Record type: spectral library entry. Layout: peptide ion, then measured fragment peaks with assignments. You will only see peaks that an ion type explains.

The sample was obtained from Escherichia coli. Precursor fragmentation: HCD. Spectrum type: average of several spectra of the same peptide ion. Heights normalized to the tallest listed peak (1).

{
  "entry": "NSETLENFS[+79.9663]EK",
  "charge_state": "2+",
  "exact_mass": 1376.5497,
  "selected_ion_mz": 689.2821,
  "masses": [102.056, 120.081, 129.103, 130.087, 147.113, 174.088, 184.072, 185.056, 187.145, 189.087, 199.072, 202.083, 213.087, 215.140, 217.083, 231.098, 258.145, 276.156, 300.120, 313.115, 314.099, 318.130, 331.125, 345.178, 414.163, 415.146, 432.174, 443.155, 492.247, 606.290, 704.266, 735.333, 815.299, 833.308, 848.417, 946.394, 949.466, 1047.441, 1078.508],
  "heights": [0.45, 0.33, 0.48, 0.20, 0.38, 0.67, 0.20, 0.25, 0.14, 0.12, 0.10, 1.00, 0.11, 0.10, 0.19, 0.06, 0.12, 0.13, 0.11, 0.37, 0.20, 0.10, 0.40, 0.30, 0.28, 0.14, 0.14, 0.14, 0.43, 0.51, 0.14, 0.69, 0.14, 0.15, 0.55, 0.20, 0.86, 0.29, 0.33],
  "label": ["E immonium", "F immonium", "y1-H2O", "y1-NH3", "y1", "a2", "b2-H2O", "b2-NH3", "internal TL-CO", "internal SE-CO", "internal SE-H2O", "b2", "internal ET-H2O", "internal TL", "internal SE", "internal ET", "y2-H2O", "y2", "internal SET-H2O", "b3-H2O", "b3-NH3", "internal SET", "b3", "y3-H3PO4", "b4-H2O", "b4-NH3", "b4", "y3", "y4-H3PO4", "y5-H3PO4", "y5", "y6-H3PO4", "y6-H2O", "y6", "y7-H3PO4", "y7", "y8-H3PO4", "y8", "y9-H3PO4"]
}
ID confidence: very high, 99%

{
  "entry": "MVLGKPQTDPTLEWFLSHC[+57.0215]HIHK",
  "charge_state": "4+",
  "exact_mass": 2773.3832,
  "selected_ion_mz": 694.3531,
  "masses": [203.121, 231.116, 266.162, 284.171, 299.208, 327.166, 397.254, 441.233, 534.317, 831.398, 902.950, 918.441, 920.462, 1031.519, 1114.541, 1123.541, 1124.045, 1178.600, 1179.589, 1180.610, 1364.662, 1365.687, 1804.889],
  "heights": [1.00, 0.31, 0.06, 0.12, 0.07, 0.04, 0.02, 0.03, 0.02, 0.04, 0.02, 0.12, 0.02, 0.06, 0.02, 0.04, 0.07, 0.05, 0.03, 0.04, 0.04, 0.01, 0.02],
  "label": ["a2", "b2", "y2-H2O", "y2", "internal LGK", "internal PQT", "y3", "internal PTLE", "y4", "y6", "y14(2+)", "y7", "b16-NH3(2+)", "y8", "y18-H2O(2+)", "y18(2+)", "y18(2+)+i", "y9", "y9+i", "y9+2i", "y10", "y10+i", "y14"]
}
ID confidence: very high, 99%

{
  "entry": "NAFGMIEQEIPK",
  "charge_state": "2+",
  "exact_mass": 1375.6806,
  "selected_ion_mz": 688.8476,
  "masses": [120.081, 129.103, 130.086, 147.113, 158.092, 159.093, 169.061, 186.087, 205.098, 226.155, 244.165, 276.134, 315.145, 316.130, 333.155, 336.137, 357.248, 369.141, 387.151, 390.176, 521.218, 614.357, 743.391, 856.474, 987.510, 1044.533, 1191.615],
  "heights": [1.00, 0.24, 0.09, 0.22, 0.69, 0.05, 0.05, 0.49, 0.10, 0.16, 0.76, 0.07, 0.07, 0.11, 0.32, 0.07, 0.10, 0.09, 0.14, 0.17, 0.05, 0.15, 0.19, 0.16, 0.07, 0.32, 0.11],
  "label": ["F immonium", "y1-H2O", "y1-NH3", "y1", "a2", "a2+i", "b2-NH3", "b2", "internal FG", "y2-H2O", "y2", "internal AFG", "b3-H2O", "b3-NH3", "b3", "internal FGM", "y3", "internal EQE-H2O", "internal EQE", "b4", "b5", "y5", "y6", "y7", "y8", "y9", "y10"]
}
ID confidence: very high, 99%

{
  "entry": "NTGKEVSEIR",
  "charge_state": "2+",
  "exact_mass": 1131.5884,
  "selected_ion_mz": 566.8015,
  "masses": [84.045, 84.081, 86.097, 87.056, 102.055, 112.087, 158.092, 159.113, 169.097, 175.119, 186.124, 187.108, 188.103, 198.087, 199.071, 216.098, 255.109, 273.119, 287.172, 288.203, 315.167, 384.189, 416.214, 417.246, 430.746, 459.256, 500.775, 504.278, 509.780, 513.232, 530.258, 557.793, 558.290, 603.346, 629.325, 714.377, 732.388, 845.399, 860.483, 917.504],
  "heights": [0.08, 0.43, 0.43, 0.07, 0.06, 0.05, 0.06, 0.04, 0.04, 0.40, 0.36, 0.07, 0.39, 0.09, 0.05, 0.43, 0.06, 0.07, 0.06, 0.60, 0.05, 0.07, 0.04, 0.05, 0.15, 0.33, 0.08, 0.36, 0.41, 0.06, 0.10, 0.39, 0.58, 0.52, 0.04, 0.08, 1.00, 0.06, 0.20, 0.67],
  "label": ["E-H2O immonium", "K-NH3 immonium", "L/I immonium", "a1", "E immonium", "R-NH3 immonium", "y1-NH3", "internal VS-CO", "internal VS-H2O", "y1", "internal GK", "internal VS", "a2", "b2-H2O", "b2-NH3", "b2", "b3-H2O", "b3", "internal TGK", "y2", "b6(2+)", "b4-NH3", "internal TGKE", "y3", "y7(2+)", "y8(2+)", "y9-H2O(2+)", "y4", "y9(2+)", "b5-NH3", "b5", "precursor-H2O(2+)", "precursor-NH3(2+)", "y5", "b6", "y6-H2O", "y6", "b8", "y7", "y8"]
}
ID confidence: very high, 99%